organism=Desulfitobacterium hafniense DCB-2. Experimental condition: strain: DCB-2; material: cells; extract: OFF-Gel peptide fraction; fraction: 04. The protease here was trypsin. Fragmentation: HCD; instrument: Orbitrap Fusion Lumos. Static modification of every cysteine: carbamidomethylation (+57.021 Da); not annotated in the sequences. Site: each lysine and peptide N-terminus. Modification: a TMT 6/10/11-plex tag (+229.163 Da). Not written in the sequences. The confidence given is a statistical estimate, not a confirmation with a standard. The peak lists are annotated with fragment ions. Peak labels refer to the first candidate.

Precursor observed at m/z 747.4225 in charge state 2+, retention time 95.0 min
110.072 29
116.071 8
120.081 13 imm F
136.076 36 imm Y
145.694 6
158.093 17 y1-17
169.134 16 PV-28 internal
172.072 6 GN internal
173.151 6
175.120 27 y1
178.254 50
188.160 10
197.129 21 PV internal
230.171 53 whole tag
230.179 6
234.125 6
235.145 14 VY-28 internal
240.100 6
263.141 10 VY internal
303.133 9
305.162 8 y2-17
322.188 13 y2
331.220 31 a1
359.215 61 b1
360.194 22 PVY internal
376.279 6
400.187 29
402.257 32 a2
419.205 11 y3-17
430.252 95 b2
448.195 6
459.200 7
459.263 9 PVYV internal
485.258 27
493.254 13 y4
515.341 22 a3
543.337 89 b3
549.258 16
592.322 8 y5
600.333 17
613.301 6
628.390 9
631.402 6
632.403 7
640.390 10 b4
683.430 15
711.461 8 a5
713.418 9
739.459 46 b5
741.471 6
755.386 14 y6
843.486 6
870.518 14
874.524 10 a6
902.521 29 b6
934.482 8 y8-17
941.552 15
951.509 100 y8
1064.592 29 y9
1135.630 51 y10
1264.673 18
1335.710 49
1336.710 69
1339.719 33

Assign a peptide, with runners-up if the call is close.
EALPVYVGNFR
How sure: almost certain

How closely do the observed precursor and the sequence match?
Taking 747.4193 as the calculated m/z, the error equals +4.2 ppm.

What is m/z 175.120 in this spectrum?
m/z 175.120: y1, the last residue (R), charge 1+.